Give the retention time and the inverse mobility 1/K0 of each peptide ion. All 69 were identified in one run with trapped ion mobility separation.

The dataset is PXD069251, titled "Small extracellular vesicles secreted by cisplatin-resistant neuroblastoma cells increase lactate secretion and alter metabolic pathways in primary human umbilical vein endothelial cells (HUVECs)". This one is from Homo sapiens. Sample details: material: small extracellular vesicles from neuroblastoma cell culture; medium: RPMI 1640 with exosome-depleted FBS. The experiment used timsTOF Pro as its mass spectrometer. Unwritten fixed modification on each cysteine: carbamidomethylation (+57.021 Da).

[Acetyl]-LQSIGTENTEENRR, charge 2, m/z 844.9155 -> 1/K0 1.039, RT 15.8 min
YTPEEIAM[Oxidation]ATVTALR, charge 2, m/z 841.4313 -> 1/K0 1.033, RT 46.2 min
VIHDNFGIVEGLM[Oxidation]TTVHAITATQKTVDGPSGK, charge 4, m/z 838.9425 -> 1/K0 1.057, RT 45.7 min
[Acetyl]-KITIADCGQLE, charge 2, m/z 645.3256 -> 1/K0 0.925, RT 32.1 min
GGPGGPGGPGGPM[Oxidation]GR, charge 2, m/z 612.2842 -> 1/K0 0.864, RT 9.9 min
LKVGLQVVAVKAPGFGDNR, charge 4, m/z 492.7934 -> 1/K0 0.834, RT 33.4 min
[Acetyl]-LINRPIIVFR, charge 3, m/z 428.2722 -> 1/K0 0.795, RT 42.3 min
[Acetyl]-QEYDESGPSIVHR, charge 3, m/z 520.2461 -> 1/K0 0.822, RT 20.0 min
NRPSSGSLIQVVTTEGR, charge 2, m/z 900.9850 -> 1/K0 1.103, RT 28.0 min
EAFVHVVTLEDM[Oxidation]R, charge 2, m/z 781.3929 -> 1/K0 1.061, RT 29.1 min
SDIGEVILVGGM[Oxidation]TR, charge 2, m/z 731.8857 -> 1/K0 1.049, RT 35.3 min
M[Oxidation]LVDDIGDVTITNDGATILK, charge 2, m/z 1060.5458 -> 1/K0 1.234, RT 44.7 min
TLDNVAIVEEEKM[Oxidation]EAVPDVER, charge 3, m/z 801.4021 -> 1/K0 0.934, RT 32.3 min
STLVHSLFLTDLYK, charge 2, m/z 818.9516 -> 1/K0 1.080, RT 42.8 min
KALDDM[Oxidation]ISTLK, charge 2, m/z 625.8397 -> 1/K0 0.949, RT 19.1 min
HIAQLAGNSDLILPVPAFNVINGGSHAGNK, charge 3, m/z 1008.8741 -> 1/K0 1.088, RT 46.0 min
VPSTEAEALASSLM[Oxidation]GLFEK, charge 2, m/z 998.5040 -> 1/K0 1.126, RT 55.7 min
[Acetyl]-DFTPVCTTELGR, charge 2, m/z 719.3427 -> 1/K0 0.962, RT 36.9 min
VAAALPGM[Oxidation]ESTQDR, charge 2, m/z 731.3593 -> 1/K0 0.971, RT 17.6 min
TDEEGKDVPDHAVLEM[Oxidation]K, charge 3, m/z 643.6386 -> 1/K0 0.850, RT 15.4 min
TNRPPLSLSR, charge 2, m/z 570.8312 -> 1/K0 0.878, RT 15.1 min
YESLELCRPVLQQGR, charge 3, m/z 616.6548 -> 1/K0 0.824, RT 28.0 min
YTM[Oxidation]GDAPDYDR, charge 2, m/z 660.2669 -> 1/K0 0.911, RT 13.1 min
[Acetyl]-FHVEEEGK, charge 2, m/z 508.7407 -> 1/K0 0.843, RT 17.5 min
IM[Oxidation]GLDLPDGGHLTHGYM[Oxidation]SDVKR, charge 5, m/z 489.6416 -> 1/K0 0.828, RT 26.1 min
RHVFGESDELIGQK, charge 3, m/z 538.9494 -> 1/K0 0.791, RT 18.4 min
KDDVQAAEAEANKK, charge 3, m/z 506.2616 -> 1/K0 0.812, RT 9.8 min
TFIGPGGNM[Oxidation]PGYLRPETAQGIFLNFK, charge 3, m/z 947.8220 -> 1/K0 1.016, RT 46.4 min
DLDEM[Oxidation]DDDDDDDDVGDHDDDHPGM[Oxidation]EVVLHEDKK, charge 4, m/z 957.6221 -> 1/K0 0.931, RT 19.4 min
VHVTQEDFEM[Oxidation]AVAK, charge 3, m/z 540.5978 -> 1/K0 0.776, RT 22.8 min
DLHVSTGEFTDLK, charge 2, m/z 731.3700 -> 1/K0 1.011, RT 31.0 min
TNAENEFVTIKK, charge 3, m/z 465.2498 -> 1/K0 0.739, RT 18.0 min
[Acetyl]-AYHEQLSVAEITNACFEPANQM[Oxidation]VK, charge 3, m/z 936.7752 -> 1/K0 1.045, RT 38.8 min
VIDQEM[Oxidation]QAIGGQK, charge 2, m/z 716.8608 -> 1/K0 0.961, RT 14.8 min
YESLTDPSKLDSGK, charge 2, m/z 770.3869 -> 1/K0 1.019, RT 20.1 min
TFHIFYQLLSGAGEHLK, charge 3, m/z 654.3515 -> 1/K0 0.926, RT 43.4 min
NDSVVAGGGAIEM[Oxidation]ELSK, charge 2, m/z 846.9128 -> 1/K0 1.046, RT 31.4 min
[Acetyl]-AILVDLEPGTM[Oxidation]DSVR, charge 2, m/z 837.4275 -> 1/K0 1.053, RT 42.2 min
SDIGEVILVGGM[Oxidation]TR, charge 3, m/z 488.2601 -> 1/K0 0.827, RT 35.3 min
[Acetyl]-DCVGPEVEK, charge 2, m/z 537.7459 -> 1/K0 0.842, RT 17.9 min
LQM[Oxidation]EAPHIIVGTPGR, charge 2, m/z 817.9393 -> 1/K0 1.069, RT 23.5 min
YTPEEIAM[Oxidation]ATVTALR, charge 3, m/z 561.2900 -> 1/K0 0.844, RT 46.2 min
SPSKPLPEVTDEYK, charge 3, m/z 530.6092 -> 1/K0 0.781, RT 19.8 min
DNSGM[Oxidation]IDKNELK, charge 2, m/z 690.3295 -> 1/K0 0.959, RT 11.5 min
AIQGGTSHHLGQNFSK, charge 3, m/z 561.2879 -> 1/K0 0.833, RT 10.6 min
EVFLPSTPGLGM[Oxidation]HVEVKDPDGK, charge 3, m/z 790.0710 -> 1/K0 0.952, RT 31.3 min
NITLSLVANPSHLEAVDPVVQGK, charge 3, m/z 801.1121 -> 1/K0 1.044, RT 43.1 min
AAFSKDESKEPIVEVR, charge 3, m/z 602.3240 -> 1/K0 0.869, RT 18.4 min
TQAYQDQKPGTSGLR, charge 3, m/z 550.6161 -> 1/K0 0.808, RT 11.4 min
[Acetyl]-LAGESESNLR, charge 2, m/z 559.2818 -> 1/K0 0.867, RT 17.6 min
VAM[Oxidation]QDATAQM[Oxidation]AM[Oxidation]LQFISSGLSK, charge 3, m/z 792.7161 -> 1/K0 0.933, RT 37.6 min
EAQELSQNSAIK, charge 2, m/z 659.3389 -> 1/K0 0.921, RT 14.3 min
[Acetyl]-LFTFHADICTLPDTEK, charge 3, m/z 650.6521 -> 1/K0 0.865, RT 47.7 min
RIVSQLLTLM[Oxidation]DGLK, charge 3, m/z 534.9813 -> 1/K0 0.826, RT 36.1 min
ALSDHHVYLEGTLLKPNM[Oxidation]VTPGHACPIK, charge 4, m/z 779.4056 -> 1/K0 1.009, RT 27.9 min
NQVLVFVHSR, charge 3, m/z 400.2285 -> 1/K0 0.749, RT 23.0 min
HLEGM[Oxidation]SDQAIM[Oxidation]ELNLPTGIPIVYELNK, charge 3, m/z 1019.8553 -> 1/K0 1.045, RT 50.8 min
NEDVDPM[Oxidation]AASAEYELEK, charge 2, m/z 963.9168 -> 1/K0 1.111, RT 27.1 min
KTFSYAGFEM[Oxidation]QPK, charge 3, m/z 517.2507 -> 1/K0 0.778, RT 21.3 min
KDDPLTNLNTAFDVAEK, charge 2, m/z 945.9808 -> 1/K0 1.134, RT 37.9 min
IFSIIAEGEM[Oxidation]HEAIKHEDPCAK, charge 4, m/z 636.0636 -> 1/K0 0.904, RT 26.0 min
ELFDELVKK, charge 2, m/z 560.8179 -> 1/K0 0.876, RT 30.2 min
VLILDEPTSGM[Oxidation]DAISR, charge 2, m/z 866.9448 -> 1/K0 1.090, RT 33.4 min
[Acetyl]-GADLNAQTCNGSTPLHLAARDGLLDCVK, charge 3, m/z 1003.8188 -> 1/K0 1.055, RT 40.6 min
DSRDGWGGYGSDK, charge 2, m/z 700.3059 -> 1/K0 0.943, RT 14.7 min
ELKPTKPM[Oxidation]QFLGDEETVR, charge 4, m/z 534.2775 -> 1/K0 0.787, RT 22.8 min
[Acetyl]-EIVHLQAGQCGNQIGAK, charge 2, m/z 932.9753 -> 1/K0 1.119, RT 26.8 min
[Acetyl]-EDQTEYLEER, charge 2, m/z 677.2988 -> 1/K0 0.943, RT 22.8 min
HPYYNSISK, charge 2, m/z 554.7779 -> 1/K0 0.868, RT 10.5 min